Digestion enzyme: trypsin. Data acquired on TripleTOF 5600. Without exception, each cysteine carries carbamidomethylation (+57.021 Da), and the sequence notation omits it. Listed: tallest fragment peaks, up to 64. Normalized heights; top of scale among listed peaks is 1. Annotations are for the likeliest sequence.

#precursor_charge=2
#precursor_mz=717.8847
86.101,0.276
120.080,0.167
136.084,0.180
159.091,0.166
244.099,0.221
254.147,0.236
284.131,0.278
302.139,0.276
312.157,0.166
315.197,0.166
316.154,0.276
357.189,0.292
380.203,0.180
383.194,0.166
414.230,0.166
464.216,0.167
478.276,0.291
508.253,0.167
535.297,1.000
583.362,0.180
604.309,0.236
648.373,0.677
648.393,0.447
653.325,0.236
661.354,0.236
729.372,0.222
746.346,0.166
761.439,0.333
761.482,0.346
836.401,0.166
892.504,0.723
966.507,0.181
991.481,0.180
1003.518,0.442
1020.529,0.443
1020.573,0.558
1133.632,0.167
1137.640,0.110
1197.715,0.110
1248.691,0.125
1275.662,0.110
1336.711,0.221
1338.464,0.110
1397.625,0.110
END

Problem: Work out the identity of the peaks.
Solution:
478.276 → y4
535.297 → y5
648.373 → y6
892.504 → y8
1020.573 → y9
1133.632 → y10
1248.691 → y11
302.139 → b3
120.080 → immonium F

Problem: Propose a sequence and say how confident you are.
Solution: VSDLQMLLGFVGR
Certainty: 99%

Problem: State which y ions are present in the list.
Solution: y4, y5, y6, y8, y9, y10 and y11.